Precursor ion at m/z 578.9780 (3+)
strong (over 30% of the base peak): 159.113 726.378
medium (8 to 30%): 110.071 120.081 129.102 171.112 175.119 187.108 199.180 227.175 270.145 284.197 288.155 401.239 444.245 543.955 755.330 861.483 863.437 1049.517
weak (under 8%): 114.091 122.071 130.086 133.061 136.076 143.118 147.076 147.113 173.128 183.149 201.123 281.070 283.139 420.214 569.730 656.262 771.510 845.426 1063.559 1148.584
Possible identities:
  SVSSLIVWHPANPAEK, 0.90
Modifications: none
Formula: C79H123N21O23
Matched intensity: 63%
Species: Bos taurus
Peak annotations:
m/z 110.071: imm. H
m/z 129.102: y1-18
m/z 130.086: y1-17
m/z 147.113: y1
m/z 159.113: a2
m/z 173.128: int SL-28
m/z 187.108: b2
m/z 199.180: int LI-28
m/z 201.123: int SL
m/z 227.175: int LI
m/z 270.145: int SSL-18
m/z 283.139: int PAN
m/z 288.155: int SSL
m/z 401.239: int SSLI
m/z 444.245: y4
m/z 726.378: y7
m/z 845.426: y8-18
m/z 863.437: y8
m/z 1049.517: y9
m/z 1148.584: y10

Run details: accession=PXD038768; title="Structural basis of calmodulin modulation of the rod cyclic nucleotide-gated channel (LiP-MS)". Sample origin: Bos taurus. Sample conditions: material: rod outer segment membranes. Proteins were cut into peptides with trypsin. The instrument in this experiment was Orbitrap Exploris 480; ions were fragmented by HCD.